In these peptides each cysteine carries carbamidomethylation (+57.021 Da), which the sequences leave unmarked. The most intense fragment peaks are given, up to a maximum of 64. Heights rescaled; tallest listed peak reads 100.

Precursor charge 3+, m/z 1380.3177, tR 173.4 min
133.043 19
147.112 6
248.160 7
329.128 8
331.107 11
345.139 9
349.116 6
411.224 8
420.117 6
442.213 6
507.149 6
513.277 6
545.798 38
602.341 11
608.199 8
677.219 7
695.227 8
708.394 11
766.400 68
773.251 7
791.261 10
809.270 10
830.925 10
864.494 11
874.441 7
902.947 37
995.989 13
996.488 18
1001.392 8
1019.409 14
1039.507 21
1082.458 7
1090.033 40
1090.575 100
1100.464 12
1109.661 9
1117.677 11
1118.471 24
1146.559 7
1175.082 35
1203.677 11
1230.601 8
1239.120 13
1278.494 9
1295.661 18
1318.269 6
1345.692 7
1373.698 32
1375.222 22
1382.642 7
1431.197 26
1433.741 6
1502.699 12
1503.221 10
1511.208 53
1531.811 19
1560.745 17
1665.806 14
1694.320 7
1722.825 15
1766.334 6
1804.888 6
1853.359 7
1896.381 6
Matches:
1) STCSGDSGGPLVCN(deam)GVLQGITSWGSEPCALPERPSLYTK (confidence 0.99)
PTMs: deamidation on N14
Molecular formula: C175H276N48O62S3
Monoisotopic mass: 4137.9082 Da
Mass error: +5.6 ppm
Backbone bonds with an ion: 27 of 38
Protein: Prostate-specific antigen (KLK3, P07288)
Position in protein: 207-245
Organism: Homo sapiens
Order taken from the database: S1-C3, S4-D6, P10-L11, G15-V16, P27-A29, P31-E32, P34-L36
Fragment matches: 133.043 (imm. C(cam)) | 147.112 (y1) | 248.160 (y2) | 329.128 (int(PCA)) | 331.107 (b3-H2O) | 349.116 (b3) | 411.224 (y3) | 420.117 (int(CSGD)) | 442.213 (int(PCAL)) | 545.798 (y9 2+) | 602.341 (y10 2+) | 608.199 (b6) | 677.219 (b7-H2O) | 695.227 (b7) | 708.394 (y6) | 766.400 (y13 2+) | 791.261 (b9-H2O) | 809.270 (b9) | 830.925 (y14 2+) | 864.494 (y7) | 874.441 (y15 2+) | 902.947 (y16 2+) | 995.989 (y17 2+) | 996.488 (y17 2+ iso1) | 1001.392 (b11-H2O) | 1019.409 (b11) | 1039.507 (y18 2+) | 1090.033 (y19 2+) | 1090.575 (y9) | 1100.464 (b12-H2O) | 1118.471 (b12) | 1146.559 (y20 2+) | 1175.082 (y21 2+) | 1203.677 (y10) | 1230.601 (y22-NH3 2+) | 1239.120 (y22 2+) | 1278.494 (b13) | 1295.661 (y23 2+) | 1373.698 (y25 2+) | 1431.197 (y26 2+) | 1502.699 (y27-NH3 2+) | 1511.208 (y27 2+) | 1531.811 (y13) | 1560.745 (y28 2+) | 1665.806 (y30 2+) | 1694.320 (y31 2+) | 1722.825 (y32 2+) | 1766.334 (y33 2+) | 1804.888 (y16)

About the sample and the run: The sample under study is from Homo sapiens. Sample conditions: material: prostate tissue, FFPE radical prostatectomy; extract: whole cell protein extract, FASP digest; method: super-SILAC spike-in, SAX fractionation, Q Exactive. The peptides come from proteins digested with trypsin. Method used for fragmentation: HCD.